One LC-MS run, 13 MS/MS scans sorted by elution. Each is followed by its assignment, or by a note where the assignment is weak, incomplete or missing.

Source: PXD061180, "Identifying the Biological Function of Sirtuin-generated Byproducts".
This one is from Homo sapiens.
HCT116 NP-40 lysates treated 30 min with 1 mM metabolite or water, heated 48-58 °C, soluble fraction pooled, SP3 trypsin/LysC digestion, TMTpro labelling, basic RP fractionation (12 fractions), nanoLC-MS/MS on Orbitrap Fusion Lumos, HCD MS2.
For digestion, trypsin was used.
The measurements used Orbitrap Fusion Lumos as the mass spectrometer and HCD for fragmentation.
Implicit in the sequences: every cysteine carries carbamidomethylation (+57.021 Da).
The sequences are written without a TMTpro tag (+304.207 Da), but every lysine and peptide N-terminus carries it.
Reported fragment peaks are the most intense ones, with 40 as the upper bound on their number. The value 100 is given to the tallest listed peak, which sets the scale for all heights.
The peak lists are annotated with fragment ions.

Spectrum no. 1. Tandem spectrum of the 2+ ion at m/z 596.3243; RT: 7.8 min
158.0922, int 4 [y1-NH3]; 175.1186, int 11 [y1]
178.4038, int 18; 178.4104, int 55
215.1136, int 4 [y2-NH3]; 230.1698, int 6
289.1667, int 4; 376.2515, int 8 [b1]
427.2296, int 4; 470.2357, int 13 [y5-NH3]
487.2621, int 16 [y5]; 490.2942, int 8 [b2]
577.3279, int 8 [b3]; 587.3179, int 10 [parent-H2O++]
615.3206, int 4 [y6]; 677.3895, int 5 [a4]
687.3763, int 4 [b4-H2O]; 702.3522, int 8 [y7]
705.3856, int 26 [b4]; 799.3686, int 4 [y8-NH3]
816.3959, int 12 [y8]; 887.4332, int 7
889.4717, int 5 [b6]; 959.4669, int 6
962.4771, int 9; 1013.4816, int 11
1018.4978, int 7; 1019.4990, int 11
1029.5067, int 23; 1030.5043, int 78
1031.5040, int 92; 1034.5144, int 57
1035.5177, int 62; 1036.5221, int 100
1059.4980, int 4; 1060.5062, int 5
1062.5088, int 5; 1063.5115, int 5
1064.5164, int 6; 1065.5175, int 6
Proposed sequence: ANSQPSAGR
Confidence: 99%
Elemental formula: C42[13C]7H83N15[15N]2O17; Error: +1.0 ppm; Residues the ladder does not order: P5-S6, A7-G8

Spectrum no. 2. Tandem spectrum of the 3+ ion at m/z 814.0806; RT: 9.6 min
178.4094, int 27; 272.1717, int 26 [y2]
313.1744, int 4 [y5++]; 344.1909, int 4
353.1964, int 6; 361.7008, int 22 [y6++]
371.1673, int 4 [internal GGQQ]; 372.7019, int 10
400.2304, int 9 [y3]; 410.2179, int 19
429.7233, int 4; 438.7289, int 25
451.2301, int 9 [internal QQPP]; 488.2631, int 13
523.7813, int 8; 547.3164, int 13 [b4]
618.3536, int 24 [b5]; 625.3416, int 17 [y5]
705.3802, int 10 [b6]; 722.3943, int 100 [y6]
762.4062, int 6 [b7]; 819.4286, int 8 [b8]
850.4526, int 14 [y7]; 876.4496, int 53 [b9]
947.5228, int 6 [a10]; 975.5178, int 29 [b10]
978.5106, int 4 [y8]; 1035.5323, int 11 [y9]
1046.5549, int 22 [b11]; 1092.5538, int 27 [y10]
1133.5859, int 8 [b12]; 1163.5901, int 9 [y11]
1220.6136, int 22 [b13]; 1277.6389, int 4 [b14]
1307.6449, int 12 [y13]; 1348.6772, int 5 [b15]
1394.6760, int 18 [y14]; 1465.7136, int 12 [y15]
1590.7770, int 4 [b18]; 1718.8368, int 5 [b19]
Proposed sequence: GGGAASGGGVASSGAGGQQPPQQPR
Confidence: 99%
Elemental formula: C93[13C]7H163N33[15N]2O36; Error: +1.0 ppm; Residues the ladder does not order: G1-A4, P21-Q22, P24-R25

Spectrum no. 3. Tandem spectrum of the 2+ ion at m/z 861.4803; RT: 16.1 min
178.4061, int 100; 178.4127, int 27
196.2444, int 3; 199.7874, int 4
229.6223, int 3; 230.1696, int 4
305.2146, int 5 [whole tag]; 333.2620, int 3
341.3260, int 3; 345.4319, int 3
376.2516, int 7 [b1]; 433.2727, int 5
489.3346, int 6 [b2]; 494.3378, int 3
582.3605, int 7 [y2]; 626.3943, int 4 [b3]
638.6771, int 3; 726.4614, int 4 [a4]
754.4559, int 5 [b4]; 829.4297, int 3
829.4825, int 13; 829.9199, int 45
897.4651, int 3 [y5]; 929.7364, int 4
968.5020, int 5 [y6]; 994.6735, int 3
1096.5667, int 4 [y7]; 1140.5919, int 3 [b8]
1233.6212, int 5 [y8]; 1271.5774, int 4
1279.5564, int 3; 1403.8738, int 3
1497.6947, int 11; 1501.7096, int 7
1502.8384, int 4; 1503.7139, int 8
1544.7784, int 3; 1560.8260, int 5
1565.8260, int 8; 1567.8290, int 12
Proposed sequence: ALHQAAEDMK
Confidence: 90%
Elemental formula: C62[13C]14H126N16[15N]4O22S; Error: +1.9 ppm; Residues the ladder does not order: A6-D8, M9-K10

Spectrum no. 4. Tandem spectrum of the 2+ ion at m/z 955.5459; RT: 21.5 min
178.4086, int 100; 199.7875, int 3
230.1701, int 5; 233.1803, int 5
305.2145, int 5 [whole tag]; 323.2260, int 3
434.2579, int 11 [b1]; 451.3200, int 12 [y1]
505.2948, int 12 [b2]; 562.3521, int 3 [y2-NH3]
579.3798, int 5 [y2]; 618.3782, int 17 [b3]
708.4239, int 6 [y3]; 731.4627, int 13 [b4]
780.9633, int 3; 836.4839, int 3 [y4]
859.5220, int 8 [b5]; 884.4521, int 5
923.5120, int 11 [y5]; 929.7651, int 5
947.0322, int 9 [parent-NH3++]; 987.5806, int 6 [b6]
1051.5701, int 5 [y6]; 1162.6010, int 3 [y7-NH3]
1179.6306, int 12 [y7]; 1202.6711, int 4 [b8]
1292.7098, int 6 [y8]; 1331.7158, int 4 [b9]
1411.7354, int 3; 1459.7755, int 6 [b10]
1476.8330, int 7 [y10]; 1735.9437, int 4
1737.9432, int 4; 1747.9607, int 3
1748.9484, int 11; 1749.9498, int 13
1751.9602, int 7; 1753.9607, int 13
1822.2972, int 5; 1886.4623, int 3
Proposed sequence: EALIQQSQEQK
Confidence: 99%
Elemental formula: C70[13C]14H142N18[15N]4O27; Error: +0.3 ppm; Residues the ladder does not order: none

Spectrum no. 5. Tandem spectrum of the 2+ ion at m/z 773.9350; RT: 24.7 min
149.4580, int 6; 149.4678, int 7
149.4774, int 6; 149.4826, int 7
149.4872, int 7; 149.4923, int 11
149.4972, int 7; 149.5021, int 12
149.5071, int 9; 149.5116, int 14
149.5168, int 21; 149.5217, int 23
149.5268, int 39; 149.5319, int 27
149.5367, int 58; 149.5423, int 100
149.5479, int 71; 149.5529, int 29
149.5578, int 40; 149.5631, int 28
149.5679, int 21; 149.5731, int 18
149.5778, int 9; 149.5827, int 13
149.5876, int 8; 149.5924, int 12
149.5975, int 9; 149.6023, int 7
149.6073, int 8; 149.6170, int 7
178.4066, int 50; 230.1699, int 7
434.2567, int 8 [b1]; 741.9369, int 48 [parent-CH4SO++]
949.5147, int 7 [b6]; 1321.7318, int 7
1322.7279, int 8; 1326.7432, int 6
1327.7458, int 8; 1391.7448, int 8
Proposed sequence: ELLSSDM[Oxidation]K
Confidence: 65%
Close rivals: ELEAEGYK (25%)
The fragments do not clearly separate these candidates.

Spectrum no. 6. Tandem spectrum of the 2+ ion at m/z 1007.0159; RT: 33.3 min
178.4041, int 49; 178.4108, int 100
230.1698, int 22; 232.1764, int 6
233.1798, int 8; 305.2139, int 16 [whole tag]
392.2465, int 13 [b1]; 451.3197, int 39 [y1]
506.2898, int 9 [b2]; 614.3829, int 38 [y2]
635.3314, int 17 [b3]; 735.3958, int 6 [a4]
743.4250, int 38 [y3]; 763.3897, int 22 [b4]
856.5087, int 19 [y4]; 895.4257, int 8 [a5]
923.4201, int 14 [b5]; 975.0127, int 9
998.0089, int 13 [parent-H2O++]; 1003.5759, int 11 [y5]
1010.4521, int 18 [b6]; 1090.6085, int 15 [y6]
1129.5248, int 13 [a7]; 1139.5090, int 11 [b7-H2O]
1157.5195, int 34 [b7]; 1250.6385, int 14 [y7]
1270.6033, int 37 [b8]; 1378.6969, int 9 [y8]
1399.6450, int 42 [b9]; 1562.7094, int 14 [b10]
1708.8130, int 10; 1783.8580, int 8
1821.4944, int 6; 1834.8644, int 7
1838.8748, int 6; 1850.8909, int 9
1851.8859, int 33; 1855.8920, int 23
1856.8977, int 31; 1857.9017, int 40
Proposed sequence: SNEQCSFIEYK
Confidence: 99%
Elemental formula: C76[13C]14H139N17[15N]4O28S; Error: +0.1 ppm; Residues the ladder does not order: none

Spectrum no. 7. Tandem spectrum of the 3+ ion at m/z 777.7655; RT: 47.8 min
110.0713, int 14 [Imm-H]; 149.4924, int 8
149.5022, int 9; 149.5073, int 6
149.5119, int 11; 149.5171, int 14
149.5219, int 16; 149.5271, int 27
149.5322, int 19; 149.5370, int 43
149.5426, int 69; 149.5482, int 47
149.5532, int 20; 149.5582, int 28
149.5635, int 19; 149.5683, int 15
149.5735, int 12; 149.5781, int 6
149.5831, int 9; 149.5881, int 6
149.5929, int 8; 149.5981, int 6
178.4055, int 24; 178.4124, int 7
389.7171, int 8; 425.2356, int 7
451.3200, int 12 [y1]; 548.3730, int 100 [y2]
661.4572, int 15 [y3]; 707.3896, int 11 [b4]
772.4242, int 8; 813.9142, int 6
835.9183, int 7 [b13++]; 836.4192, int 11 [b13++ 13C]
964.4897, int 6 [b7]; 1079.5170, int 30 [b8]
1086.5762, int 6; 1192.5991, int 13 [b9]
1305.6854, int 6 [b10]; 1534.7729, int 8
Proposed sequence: TATEAADDIINNHLPK
Confidence: 99%
Elemental formula: C89[13C]14H169N23[15N]4O33; Error: +0.8 ppm; Residues the ladder does not order: T1-E4, A5-D7, N11-H13

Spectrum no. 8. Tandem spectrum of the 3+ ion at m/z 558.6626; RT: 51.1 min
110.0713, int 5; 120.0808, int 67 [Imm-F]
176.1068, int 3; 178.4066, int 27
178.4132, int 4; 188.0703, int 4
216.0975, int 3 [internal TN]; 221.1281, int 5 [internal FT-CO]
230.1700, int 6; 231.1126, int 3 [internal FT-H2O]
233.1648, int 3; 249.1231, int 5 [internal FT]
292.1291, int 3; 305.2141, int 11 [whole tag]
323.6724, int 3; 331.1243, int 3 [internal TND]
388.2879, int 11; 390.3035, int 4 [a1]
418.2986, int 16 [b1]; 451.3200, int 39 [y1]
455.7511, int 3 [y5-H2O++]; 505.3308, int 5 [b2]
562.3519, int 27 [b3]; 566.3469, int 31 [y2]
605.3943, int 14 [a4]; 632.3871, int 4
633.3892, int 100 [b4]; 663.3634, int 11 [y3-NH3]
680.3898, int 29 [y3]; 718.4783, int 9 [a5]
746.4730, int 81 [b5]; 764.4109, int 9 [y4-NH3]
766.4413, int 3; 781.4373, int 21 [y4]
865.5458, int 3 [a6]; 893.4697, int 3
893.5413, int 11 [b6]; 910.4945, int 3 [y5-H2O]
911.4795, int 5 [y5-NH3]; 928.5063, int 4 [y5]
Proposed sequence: ISGALFTNDK
Confidence: 99%
Elemental formula: C63[13C]14H126N14[15N]4O22; Error: +0.9 ppm; Residues the ladder does not order: none

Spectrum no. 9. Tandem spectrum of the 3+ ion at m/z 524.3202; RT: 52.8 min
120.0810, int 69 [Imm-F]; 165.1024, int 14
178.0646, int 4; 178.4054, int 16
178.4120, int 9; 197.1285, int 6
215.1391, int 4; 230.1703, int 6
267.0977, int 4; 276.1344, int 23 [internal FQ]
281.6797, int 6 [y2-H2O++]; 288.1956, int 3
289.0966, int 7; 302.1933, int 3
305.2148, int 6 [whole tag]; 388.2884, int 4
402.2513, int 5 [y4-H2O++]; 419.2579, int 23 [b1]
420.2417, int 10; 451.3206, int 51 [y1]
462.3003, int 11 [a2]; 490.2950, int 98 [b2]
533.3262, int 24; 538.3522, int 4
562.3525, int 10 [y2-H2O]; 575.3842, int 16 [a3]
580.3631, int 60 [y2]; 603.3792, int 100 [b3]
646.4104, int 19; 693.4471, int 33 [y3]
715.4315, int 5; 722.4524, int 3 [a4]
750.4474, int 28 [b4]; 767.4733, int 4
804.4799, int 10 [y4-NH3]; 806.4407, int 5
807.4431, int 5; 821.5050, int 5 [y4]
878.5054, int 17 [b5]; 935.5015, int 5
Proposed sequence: NAIFQLEK
Confidence: 99%
Elemental formula: C60[13C]14H121N13[15N]4O19; Error: +0.8 ppm; Residues the ladder does not order: none

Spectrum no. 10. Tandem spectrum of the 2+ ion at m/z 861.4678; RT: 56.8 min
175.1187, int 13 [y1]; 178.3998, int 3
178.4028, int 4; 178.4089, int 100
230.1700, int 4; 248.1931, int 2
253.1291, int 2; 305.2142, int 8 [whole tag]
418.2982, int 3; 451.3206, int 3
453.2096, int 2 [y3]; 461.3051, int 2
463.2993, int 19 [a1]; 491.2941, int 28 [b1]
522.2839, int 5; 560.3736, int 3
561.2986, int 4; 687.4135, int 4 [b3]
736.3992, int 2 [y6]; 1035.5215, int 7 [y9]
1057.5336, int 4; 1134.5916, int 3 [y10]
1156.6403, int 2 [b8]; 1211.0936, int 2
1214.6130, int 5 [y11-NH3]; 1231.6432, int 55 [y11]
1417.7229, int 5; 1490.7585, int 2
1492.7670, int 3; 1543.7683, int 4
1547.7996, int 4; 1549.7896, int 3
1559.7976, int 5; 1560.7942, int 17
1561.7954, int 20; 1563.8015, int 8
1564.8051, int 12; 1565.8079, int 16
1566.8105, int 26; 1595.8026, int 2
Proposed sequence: WPVGNQGLLYDR
Confidence: 99%
Elemental formula: C73[13C]7H121N19[15N]2O21; Error: -0.6 ppm; Residues the ladder does not order: G4-Q6, G7-L8, Y10-D11

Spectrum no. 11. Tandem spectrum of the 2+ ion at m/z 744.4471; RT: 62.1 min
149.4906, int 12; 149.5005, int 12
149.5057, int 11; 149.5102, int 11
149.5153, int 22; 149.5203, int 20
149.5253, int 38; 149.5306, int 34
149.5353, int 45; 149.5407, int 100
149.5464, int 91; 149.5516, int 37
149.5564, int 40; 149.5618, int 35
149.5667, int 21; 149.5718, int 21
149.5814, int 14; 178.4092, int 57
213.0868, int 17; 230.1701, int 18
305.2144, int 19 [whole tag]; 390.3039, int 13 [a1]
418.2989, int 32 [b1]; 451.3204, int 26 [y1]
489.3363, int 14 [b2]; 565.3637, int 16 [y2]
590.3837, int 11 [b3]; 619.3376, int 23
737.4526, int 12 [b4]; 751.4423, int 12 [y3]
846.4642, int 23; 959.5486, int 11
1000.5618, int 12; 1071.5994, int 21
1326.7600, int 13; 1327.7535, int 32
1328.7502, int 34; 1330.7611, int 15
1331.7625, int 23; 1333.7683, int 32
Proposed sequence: IATFWNK
Confidence: 90%
Elemental formula: C59[13C]14H112N12[15N]4O16; Error: +0.2 ppm; Residues the ladder does not order: none

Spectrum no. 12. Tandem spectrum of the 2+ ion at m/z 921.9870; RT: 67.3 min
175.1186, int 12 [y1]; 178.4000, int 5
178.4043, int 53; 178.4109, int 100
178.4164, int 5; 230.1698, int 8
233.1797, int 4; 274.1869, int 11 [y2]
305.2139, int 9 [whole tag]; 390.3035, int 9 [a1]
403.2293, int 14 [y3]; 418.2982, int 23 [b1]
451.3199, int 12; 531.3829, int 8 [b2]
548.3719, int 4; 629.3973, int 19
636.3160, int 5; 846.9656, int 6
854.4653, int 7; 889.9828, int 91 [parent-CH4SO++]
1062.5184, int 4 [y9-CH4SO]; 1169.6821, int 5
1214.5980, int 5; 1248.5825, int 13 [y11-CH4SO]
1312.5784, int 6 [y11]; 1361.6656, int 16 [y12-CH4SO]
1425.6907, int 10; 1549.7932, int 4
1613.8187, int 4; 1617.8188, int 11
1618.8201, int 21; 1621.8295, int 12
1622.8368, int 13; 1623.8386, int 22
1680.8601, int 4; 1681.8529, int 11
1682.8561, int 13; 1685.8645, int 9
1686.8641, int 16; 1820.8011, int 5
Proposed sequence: LIGEM[Oxidation]NSLFDEVR
Confidence: 90%
Elemental formula: C74[13C]7H132N18[15N]2O26S; Error: +4.2 ppm; Residues the ladder does not order: G3-D10

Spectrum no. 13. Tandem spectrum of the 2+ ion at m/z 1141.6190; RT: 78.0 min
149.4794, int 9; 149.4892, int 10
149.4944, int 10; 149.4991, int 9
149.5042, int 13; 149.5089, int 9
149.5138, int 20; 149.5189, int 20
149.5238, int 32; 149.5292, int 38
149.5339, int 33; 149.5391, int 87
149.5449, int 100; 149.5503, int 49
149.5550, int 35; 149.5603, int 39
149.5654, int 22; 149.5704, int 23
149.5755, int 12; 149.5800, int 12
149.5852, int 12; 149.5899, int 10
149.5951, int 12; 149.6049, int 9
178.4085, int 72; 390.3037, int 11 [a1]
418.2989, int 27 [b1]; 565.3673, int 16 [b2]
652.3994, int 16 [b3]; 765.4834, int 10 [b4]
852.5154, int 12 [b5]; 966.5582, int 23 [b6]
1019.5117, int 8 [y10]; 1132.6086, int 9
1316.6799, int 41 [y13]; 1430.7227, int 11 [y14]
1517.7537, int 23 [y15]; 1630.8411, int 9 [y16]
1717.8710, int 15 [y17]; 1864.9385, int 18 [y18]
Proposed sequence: LFSLSNPSLSTTNLSGPSR
Confidence: 90%
Elemental formula: C93[13C]7H165N25[15N]2O33; Error: -0.2 ppm; Residues the ladder does not order: P7-L9, S10-R19